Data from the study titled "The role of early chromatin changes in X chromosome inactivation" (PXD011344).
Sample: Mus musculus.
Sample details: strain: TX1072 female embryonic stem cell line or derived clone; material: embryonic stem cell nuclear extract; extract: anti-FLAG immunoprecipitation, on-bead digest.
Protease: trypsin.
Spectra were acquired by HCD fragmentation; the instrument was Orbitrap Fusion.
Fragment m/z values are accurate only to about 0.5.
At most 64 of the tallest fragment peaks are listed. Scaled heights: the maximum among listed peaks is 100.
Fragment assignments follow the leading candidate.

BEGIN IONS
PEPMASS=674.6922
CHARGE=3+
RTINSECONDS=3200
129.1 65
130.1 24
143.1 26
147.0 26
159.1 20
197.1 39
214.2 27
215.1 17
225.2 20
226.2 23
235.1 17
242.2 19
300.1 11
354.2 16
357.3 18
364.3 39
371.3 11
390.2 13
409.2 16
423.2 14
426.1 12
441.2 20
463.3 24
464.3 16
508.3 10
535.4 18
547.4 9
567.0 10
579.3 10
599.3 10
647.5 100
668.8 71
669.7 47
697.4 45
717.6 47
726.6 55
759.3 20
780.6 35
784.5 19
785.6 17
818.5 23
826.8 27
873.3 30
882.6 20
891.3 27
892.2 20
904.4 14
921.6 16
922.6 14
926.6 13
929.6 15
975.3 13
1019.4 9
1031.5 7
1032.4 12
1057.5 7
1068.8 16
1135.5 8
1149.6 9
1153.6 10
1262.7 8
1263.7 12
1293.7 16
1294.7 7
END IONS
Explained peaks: 647.5 (y12++) | 668.8 (precursor-H2O+++) | 129.1 (y1-H2O+) | 726.6 (y14++) | 717.6 (y14-H2O++) | 697.4 (y7+) | 873.3 (b17-H2O++ or b17-NH3++) | 826.8 (y16++) | 214.2 (a2+) | 891.3 (y17++) | 147.0 (y1+) | 225.2 (b2-NH3+) | 441.2 (b4-NH3+) | 242.2 (b2+) | 784.5 (y8+) | 357.3 (y3+) | 354.2 (b3-NH3+) | 921.6 (y9+) | 1068.8 (y10+) | 1293.7 (y12+) | 929.6 (b18-H2O++) | 371.3 (b3+) | 599.3 (y11++) | 1294.7 (y12+ isotope)
Best hit: QLESIGTPQFHSPVGSPLK
How sure: very high, 99%
Next best: n/a
Mods: none
Chemical formula: C91H144N24O28
Bonds covered: 11 of 18
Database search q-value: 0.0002
Taxon: Mus musculus
Precursor neutral mass: 2021.055 Da